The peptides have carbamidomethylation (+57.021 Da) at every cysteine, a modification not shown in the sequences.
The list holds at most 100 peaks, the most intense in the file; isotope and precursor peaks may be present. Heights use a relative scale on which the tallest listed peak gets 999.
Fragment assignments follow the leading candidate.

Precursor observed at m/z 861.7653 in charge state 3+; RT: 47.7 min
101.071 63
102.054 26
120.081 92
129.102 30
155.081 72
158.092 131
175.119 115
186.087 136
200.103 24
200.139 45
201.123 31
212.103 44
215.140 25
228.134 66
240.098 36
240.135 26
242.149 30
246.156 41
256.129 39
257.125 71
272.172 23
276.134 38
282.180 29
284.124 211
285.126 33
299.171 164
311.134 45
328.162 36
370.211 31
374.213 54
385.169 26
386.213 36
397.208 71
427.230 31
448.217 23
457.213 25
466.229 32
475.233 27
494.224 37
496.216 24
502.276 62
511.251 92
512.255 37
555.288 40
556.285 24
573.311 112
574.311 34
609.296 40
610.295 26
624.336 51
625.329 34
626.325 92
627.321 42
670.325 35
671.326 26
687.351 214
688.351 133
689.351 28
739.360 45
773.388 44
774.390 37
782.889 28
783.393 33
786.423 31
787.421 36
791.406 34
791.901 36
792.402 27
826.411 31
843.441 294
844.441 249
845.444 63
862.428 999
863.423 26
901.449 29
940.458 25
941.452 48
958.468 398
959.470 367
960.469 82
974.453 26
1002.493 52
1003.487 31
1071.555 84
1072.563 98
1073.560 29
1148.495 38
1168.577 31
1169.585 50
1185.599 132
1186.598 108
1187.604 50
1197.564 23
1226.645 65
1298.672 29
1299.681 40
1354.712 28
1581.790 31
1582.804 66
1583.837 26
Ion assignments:
* 958.468 = y9
* 959.470 = y9 M+1
* 843.441 = y8
* 844.441 = y8 M+1
* 687.351 = y6
* 284.124 = PGE internal
* 299.171 = b3
* 186.087 = b2
* 688.351 = y6 M+1
* 1185.599 = y11
* 158.092 = a2
* 175.119 = y1
* 573.311 = y5
* 1186.598 = y11 M+1
* 1072.563 = y10 M+1
* 120.081 = F immonium
* 511.251 = PGELN internal
* 626.325 = b6
* 1071.555 = y10
* 960.469 = y9 M+2
* 155.081 = PG internal
* 397.208 = PGEL internal
* 257.125 = QQ internal
* 228.134 = LN internal
* 101.071 = Q immonium
* 845.444 = y8 M+2
* 502.276 = y4
* 374.213 = y3
* 1002.493 = b9
* 624.336 = PGELNI internal
* 1187.604 = y11 M+2
* 941.452 = y9-NH3
* 200.139 = LN-CO internal
* 773.388 = b7
* 246.156 = y2
* 1299.681 = y12 M+1
* 555.288 = b5
* 609.296 = b6-NH3
* 256.129 = TPG internal
* 276.134 = FQ internal
* 512.255 = PGELN internal M+1
* 774.390 = b7 M+1
* 328.162 = QQA internal
* 791.901 = y15++ M+1
* 670.325 = y6-NH3
* 574.311 = y5 M+1
* 791.406 = y15++
* 783.393 = y15-NH3++ M+1
* 285.126 = PGE internal M+1
* 1168.577 = y11-NH3
* 786.423 = y7
* 427.230 = b4
* 1581.790 = y15
* 370.211 = IQQ internal
* 826.411 = y8-NH3
* 242.149 = IQ internal
* 1073.560 = y10 M+2
* 1298.672 = y12
* 901.449 = b8
* 689.351 = y6 M+2
* 782.889 = y15-NH3++
* 475.233 = QQAF internal
* 792.402 = y15++ M+2
* 102.054 = E immonium
* 671.326 = y6-NH3 M+1
* 385.169 = TPGE internal
* 610.295 = b6-NH3 M+1
* 940.458 = y9-H2O
* 200.103 = QA internal
* 448.217 = AFQT internal
Match: NAIQQAFQTPGELNIDGVNAQQAR [99%]
Chemical formula: C109H175N35O38 | Theoretical neutral mass: 2582.2837 Da | Precursor error: -3.7 ppm | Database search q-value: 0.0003 | From protein: DNA topoisomerase 1 (topA, A0ABR9Z524) | Residues: 152-175 | Neutral mass: 2582.274 Da | Order not shown by the fragments: N1-A2, P10-E12

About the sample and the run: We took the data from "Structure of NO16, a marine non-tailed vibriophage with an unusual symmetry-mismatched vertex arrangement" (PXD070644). Species in the dataset: Vibrio anguillarum and Elsinorevirus NO16. Sample details: strain: NO16; material: purified virions; extract: S-Trap trypsin digestion; genome: MH730557. The protein sample was treated with trypsin for digestion. Spectra were acquired by HCD fragmentation; the instrument was Orbitrap Exploris 240.